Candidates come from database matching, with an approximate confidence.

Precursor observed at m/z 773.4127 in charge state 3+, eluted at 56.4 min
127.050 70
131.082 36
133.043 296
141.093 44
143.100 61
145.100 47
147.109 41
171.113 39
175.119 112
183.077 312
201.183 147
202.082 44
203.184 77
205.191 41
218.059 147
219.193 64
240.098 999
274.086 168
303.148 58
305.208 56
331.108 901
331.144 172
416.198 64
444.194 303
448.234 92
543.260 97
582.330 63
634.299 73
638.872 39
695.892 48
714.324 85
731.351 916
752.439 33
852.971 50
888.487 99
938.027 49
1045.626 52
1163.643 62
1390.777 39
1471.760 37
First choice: [+42.0106]-AC[+57.0215]GLVASNLNLK[+304.2054]PGEC[+57.0215]LR
ID confidence: 99%
Molecular formula: C91[13C]7H168N29[15N]O30S2; Monoisotopic mass: 2317.2189 Da; Error: -1.1 ppm; Explained intensity: 65%; Bonds covered: 13 of 17; Source protein: Galectin-1 (LGALS1, P09382); Species: Homo sapiens; Measured neutral mass: 2317.216 Da; Residues the ladder does not order: A1-C2, S7-N8, G14-E15, C16-L17
Identified fragments:
m/z 731.351: y6
m/z 331.108: b3
m/z 444.194: b4
m/z 133.043: imm(C(cam))
m/z 331.144: C[+57.0215]GL internal
m/z 274.086: b2
m/z 218.059: C[+57.0215]G internal
m/z 175.119: y1
m/z 888.487: y13++
m/z 543.260: b5
m/z 448.234: y3
m/z 714.324: y6-NH3
m/z 634.299: y5
m/z 416.198: a4
m/z 582.330: y7++
m/z 1163.643: y7
m/z 852.971: y12++
m/z 938.027: y14++
m/z 695.892: y9++
m/z 202.082: SN internal
m/z 1390.777: y9
m/z 171.113: GL internal
m/z 638.872: y8++
m/z 752.439: y10++

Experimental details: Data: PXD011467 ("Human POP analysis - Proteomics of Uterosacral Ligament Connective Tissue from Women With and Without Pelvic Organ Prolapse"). The sample was prepared from Homo sapiens. The sample: material: uterosacral ligament connective tissue. The protein sample was treated with trypsin for digestion. The measurements were made on Q Exactive.